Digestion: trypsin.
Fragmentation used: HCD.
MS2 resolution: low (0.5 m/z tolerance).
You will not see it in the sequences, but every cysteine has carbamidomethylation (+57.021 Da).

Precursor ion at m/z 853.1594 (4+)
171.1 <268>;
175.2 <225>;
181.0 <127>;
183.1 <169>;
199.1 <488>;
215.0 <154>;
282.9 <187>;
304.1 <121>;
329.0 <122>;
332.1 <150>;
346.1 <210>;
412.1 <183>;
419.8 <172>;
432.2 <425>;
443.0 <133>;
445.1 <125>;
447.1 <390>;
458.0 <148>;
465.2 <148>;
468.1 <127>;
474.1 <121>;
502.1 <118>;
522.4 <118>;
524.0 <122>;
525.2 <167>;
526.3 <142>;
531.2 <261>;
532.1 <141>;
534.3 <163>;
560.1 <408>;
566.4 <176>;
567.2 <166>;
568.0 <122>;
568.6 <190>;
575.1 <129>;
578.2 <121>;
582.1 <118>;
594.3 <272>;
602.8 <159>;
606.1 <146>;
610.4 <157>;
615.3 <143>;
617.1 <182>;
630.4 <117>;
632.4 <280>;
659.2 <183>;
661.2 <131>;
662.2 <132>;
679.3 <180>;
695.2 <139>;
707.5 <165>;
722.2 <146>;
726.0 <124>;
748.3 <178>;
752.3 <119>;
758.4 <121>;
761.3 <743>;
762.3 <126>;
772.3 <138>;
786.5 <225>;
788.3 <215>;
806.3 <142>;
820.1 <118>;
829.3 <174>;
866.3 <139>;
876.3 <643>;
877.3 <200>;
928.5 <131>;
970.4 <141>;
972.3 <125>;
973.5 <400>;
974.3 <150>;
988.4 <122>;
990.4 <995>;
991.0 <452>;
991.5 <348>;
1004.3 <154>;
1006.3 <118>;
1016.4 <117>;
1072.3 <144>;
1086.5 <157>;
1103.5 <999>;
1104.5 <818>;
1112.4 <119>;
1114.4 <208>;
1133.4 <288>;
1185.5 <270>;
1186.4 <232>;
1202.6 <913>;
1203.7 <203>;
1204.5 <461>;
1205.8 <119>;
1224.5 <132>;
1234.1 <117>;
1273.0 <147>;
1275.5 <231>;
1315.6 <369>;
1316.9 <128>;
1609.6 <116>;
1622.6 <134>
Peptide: VVFTDCPGQEAALLTDDDFIVLNDETVQER, probability 99%
PTMs: only the fixed ones
Formula: C147H229N37O54S
Theoretical neutral mass: 3408.6031 Da
Mass error: +1.6 ppm
Backbone bonds with an ion: 15 of 29
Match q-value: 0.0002
Neutral mass: 3408.608 Da
Residues whose order the peaks leave open: F3-T4, D5-C6, P7-E10, L13-F19, N23-D24, E25-T26
Ions assigned:
* 1103.5 = y9
* 990.4 = y8
* 1202.6 = y10
* 761.3 = y6
* 876.3 = y7 or b8
* 199.1 = b2
* 1204.5 = b11
* 432.2 = y3
* 447.1 = b4
* 1315.6 = y11
* 1133.4 = b10
* 171.1 = a2
* 531.2 = y4
* 1275.5 = b12
* 175.2 = y1
* 1086.5 = y9-NH3
* 722.2 = b6
* 615.3 = y5-NH3
* 762.3 = y6 M+1
* 304.1 = y2